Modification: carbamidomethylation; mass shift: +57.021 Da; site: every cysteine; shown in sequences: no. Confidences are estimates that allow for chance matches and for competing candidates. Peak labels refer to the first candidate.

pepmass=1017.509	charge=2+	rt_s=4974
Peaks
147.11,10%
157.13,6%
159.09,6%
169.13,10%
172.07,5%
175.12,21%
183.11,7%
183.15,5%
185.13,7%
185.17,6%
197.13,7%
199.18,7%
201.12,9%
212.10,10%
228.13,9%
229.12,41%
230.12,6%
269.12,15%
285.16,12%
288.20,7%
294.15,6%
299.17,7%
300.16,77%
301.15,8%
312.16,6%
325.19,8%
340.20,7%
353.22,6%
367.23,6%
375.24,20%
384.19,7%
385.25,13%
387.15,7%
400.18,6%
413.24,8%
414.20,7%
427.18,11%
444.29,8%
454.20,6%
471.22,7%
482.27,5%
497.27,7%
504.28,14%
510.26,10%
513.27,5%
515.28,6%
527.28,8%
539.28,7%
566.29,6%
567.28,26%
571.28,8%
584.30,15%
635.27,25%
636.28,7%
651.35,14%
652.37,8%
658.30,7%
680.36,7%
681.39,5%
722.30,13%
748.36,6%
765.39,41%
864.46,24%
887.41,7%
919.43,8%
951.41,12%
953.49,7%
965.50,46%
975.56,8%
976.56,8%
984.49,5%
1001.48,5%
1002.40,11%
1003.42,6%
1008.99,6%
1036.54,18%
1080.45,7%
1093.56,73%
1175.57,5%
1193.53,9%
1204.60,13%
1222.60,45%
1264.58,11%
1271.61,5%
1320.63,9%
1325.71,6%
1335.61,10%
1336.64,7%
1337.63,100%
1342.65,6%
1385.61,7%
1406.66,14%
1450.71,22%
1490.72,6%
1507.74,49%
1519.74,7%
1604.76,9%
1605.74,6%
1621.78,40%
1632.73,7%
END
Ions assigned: 157.13 (int(AL-CO)), 172.07 (int(NG)), 175.12 (y1), 185.13 (int(AL)), 201.12 (a2), 212.10 (int(GAT-H2O)), 228.13 (int(LN)), 229.12 (b2), 230.12 (int(GAT)), 285.16 (int(LNG)), 288.20 (y2), 299.17 (int(ALN)), 300.16 (b3), 375.24 (y3), 400.18 (int(NGLD)), 413.24 (b4), 414.20 (int(DALN)), 504.28 (y4), 510.26 (b5-NH3), 527.28 (b5), 566.29 (b6-H2O), 567.28 (b6-NH3), 584.30 (b6), 651.35 (y5), 680.36 (b7-NH3), 748.36 (y6-NH3), 765.39 (y6), 864.46 (y7), 965.50 (y8), 1036.54 (y9), 1093.56 (y10), 1204.60 (y11-H2O), 1222.60 (y11), 1337.63 (y12), 1450.71 (y13), 1490.72 (y14-NH3), 1507.74 (y14), 1604.76 (y15-NH3), 1621.78 (y15)
Proposed sequence: LDALNGLDEGATVNFESLR 0.99
Elemental formula: C87H140N24O32
Explained intensity: 64%
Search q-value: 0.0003
Protein: Chloroplast 50S ribosomal protein L15 (PRP, D7FKW4)
Location: 147-165
Species: Ectocarpus siliculosus
Order not fixed by the main ion series: L1-D2

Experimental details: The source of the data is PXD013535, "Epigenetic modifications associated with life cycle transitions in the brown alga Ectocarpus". This sample is of Ectocarpus siliculosus origin. The study surveys histone post-translational modifications in the brown alga Ectocarpus by mass spectrometry of gel-purified histones. It combines this census with ChIP-seq and RNA-seq of sporophyte and gametophyte generations to relate histone marks to generation-biased gene expression. The deposited runs are identification runs. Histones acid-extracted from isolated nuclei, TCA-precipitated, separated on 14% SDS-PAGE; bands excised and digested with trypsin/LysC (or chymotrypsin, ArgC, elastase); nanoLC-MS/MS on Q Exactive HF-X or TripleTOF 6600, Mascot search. Peptides were generated by digestion with trypsin. Fragmentation was carried out by HCD, with Q Exactive HF-X as the instrument.